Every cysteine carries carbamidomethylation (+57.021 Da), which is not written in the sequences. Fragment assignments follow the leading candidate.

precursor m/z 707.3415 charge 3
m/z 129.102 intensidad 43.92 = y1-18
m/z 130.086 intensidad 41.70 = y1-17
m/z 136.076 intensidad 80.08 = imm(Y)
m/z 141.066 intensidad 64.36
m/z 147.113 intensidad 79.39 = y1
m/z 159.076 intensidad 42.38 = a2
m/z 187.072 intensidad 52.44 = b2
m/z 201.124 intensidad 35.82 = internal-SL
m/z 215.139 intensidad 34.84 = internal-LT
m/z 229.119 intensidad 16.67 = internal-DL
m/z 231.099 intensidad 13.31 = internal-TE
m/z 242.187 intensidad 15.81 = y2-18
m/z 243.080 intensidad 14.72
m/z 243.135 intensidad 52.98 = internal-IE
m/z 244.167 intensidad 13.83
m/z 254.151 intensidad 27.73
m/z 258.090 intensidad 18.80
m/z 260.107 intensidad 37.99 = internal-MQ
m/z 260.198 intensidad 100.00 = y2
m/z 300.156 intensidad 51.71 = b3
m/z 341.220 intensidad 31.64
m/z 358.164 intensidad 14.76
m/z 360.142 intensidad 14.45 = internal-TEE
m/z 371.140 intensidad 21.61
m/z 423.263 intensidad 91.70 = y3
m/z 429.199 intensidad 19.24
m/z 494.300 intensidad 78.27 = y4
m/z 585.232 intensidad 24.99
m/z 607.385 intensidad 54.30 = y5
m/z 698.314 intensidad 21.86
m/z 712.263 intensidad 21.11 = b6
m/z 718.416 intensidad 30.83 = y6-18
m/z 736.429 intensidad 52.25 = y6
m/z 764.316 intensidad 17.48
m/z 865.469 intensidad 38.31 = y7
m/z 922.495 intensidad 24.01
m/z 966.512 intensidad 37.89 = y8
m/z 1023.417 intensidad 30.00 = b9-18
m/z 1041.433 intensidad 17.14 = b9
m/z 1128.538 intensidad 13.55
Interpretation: ADLEMQIESLTEELAYLK and an aluminium ion in place of three protons (+23.958 Da), position not fixed by the fragments [probable, 90%]
Source protein: Keratin, type I cytoskeletal 10 (KRT10, P13645) | Protein positions: 267-284 | Precursor neutral mass: 2119.003 Da

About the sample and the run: Organism of origin: Homo sapiens. The sample: strain: HEK293T; material: cells; treatment: insulin; dose: 100 nM; time: 30 min; extract: anti-FLAG immunoprecipitation. The digestion used trypsin. Spectra from Orbitrap Fusion Lumos. Processing: isotope clusters collapsed and converted to charge 1; other peaks left as measured.